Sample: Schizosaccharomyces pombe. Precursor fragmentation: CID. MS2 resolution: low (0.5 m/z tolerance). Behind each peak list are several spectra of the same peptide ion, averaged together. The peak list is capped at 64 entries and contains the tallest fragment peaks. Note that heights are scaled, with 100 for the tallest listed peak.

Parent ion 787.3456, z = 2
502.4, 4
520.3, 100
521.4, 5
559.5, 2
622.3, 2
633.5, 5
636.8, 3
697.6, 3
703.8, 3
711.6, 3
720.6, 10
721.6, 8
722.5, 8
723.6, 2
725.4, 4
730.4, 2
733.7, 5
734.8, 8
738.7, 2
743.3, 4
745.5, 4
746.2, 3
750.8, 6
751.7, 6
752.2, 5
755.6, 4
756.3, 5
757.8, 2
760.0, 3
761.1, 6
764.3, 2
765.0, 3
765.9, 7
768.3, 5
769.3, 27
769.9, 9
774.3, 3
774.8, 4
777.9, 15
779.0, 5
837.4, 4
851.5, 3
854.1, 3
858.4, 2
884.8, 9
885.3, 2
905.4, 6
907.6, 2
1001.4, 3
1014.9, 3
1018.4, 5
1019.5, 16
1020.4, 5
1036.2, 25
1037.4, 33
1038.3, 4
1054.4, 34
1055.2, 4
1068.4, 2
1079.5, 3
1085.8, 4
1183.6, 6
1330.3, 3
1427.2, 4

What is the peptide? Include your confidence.
NEM[Oxidation]DYNASIPFEK - 99%

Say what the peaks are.
520.3 y4, 521.4 y4 M+1, 633.5 y5, 720.6 y6, 905.4 y8, 1037.4 b9-NH3, 1038.3 b9-NH3 M+1, 1054.4 b9, 1183.6 y10

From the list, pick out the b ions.
b9.

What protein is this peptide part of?
Pre-mRNA-splicing factor cdc5 (cdc5, P39964), residues 217 to 229.

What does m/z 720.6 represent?
The signal at m/z 720.6 corresponds to y6, namely the last 6 residues (SIPFEK), charge 1+.